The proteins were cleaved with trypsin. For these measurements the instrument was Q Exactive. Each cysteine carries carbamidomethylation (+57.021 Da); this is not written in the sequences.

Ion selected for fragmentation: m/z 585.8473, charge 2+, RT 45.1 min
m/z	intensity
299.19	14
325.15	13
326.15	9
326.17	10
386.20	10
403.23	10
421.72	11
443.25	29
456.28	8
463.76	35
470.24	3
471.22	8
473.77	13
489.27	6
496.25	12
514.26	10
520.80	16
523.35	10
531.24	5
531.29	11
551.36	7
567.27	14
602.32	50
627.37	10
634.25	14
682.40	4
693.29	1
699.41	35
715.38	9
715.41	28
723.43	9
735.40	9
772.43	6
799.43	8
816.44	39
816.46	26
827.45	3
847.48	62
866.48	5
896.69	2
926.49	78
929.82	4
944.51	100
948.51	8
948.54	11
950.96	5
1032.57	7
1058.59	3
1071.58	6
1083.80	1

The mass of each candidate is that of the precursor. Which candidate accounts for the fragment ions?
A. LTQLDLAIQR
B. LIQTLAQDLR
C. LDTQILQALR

Choice B, LIQTLAQDLR.

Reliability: confident, 99%
Peak assignments:
403.23: y3
531.29: y4
602.32: y5
715.41: y6
816.46: y7
944.51: y8
456.28: b4
386.20: y3-NH3
514.26: y4-NH3
799.43: y7-NH3
926.49: y8-H2O
463.76: y8-H2O++
520.80: y9-NH3++
551.36: b5-H2O